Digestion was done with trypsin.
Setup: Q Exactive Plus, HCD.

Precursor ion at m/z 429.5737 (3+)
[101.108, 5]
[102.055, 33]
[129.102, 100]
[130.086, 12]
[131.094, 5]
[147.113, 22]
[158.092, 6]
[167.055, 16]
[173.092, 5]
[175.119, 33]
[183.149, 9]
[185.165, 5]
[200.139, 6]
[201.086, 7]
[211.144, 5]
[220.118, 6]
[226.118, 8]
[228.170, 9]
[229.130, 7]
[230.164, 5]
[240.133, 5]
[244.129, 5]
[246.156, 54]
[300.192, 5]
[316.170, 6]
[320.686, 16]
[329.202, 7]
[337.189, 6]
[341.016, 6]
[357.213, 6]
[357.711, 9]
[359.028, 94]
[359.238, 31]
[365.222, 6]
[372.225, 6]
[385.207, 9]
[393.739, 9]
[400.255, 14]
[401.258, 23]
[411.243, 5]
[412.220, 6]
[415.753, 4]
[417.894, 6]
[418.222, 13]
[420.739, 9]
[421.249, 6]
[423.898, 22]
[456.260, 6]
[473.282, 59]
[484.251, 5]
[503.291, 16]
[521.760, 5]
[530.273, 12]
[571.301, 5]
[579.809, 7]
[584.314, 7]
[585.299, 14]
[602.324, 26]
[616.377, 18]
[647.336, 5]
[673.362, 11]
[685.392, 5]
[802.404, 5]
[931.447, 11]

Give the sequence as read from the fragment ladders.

Precursor m/z = 429.5737, charge = 3+, neutral mass = 1285.699 Da.

For the y series, read from the C-terminus and start from water plus a proton (19.018):
y1 175.119: +156.101 = R
y2 246.156: +71.037 = A
y3 359.238: +113.082 = L/I
y4 473.282: +114.044 = N
y5 602.324: +129.042 = E
y6 673.362: +71.038 = A
y7 802.404: +129.042 = E
y8 931.447: +129.043 = E
MH+ minus the last y ion: 355.26 = a gap of unknown composition

b series (read from the N-terminus; start 1.007, a proton):
b2 228.170: +227.163 = a mass that would fit K + V
b? 685.392: +457.222 = a gap of unknown composition

The complement of y 931.447 lies 128.10 from b 228.170: K

Combined: (227.163 Da)KEEAENLAR. These steps give only the mass of each gap. Any L could be I.

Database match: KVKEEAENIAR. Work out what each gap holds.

227.163: KV, 227.163 by calculation
Its calculated mass is 1285.699 Da, and the precursor gives 1285.699.

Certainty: 99%
Peak labels: 101.11: a1, 102.06: imm E, 158.09: y1-NH3, 175.12: y1, 211.14: b2-NH3, 228.17: b2, 229.13: y2-NH3, 246.16: y2, 357.21: internal VKE, 359.24: y3, 423.90: prec-NH3(3+), 456.26: y4-NH3, 473.28: y4, 521.76: y9-NH3(2+), 530.27: y9(2+), 571.30: y10-NH3(2+), 579.81: y10(2+), 584.31: y5-H2O, 585.30: y5-NH3, 602.32: y5, 673.36: y6, 685.39: b6, 802.40: y7, 931.45: y8